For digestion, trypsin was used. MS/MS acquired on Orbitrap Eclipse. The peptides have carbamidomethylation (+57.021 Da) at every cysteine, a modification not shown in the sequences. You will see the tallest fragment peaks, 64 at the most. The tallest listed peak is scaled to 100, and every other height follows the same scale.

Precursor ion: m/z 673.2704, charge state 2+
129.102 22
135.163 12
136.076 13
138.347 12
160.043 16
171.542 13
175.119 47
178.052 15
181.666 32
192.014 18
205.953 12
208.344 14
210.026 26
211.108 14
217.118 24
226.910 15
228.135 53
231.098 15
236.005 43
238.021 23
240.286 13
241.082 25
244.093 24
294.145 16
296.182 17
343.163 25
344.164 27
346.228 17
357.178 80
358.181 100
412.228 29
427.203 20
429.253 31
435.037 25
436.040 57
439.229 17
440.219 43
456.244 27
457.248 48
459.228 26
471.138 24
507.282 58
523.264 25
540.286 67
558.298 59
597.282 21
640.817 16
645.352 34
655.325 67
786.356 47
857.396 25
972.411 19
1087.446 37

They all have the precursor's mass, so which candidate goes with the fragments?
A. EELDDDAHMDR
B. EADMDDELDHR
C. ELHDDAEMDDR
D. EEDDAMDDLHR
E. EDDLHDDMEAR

Choose D, EEDDAMDDLHR. Matched b and y ions: 2 for A, 3 for B, 1 for C, 7 for D and 1 for E.

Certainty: confident
Assignments:
175.119 y1+
231.098 a2+
241.082 b2-H2O+
471.138 b4-H2O+
523.264 y4-NH3+
540.286 y4+
655.325 y5+
786.356 y6+
857.396 y7+
972.411 y8+
1087.446 y9+